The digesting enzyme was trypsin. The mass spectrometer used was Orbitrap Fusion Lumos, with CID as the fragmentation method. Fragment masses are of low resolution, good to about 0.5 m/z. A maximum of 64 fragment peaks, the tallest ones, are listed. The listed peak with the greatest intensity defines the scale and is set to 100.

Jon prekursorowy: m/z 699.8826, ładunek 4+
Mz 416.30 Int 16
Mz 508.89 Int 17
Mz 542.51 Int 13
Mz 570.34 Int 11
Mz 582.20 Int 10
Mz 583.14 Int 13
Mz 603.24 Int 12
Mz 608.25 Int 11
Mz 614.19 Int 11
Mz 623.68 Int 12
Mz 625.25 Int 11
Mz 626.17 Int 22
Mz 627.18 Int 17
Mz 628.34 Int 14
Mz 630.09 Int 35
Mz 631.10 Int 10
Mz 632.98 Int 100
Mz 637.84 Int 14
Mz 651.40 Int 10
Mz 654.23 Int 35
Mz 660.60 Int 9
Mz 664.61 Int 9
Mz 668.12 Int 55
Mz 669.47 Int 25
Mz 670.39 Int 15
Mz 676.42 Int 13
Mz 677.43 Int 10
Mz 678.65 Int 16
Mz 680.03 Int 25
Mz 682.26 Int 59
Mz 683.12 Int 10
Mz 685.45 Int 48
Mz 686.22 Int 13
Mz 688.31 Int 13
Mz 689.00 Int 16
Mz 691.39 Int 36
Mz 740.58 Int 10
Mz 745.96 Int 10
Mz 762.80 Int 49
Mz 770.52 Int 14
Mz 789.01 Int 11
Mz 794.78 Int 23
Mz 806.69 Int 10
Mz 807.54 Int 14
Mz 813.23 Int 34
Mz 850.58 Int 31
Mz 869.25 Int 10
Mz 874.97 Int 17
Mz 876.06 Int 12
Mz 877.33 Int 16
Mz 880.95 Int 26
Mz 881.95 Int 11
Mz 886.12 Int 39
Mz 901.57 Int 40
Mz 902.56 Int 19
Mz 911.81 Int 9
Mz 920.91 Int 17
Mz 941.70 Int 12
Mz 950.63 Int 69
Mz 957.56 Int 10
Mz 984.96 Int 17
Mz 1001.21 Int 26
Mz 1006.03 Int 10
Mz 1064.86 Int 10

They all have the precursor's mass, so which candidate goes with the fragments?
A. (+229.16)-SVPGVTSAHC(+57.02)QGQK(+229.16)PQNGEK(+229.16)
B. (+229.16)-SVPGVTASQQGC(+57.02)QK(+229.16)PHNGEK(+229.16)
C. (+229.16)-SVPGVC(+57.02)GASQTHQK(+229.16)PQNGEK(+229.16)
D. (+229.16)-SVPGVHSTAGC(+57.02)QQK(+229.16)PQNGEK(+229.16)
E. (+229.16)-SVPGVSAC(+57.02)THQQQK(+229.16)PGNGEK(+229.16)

C ((+229.16)-SVPGVC(+57.02)GASQTHQK(+229.16)PQNGEK(+229.16)). Matching b and y ions: 15 for A, 12 for B, 23 for C, 13 for D and 10 for E.

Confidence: 0.99
Explained peaks: 632.98 is b14^3+, 901.57 is y6, 630.09 is y7^2+, 813.23 is y10^2+, 669.47 is b5, 902.56 is y6 13C, 416.30 is b2, 877.33 is y11^2+, 676.42 is y4, 570.34 is b4, 957.56 is b8, 1064.86 is y15^2+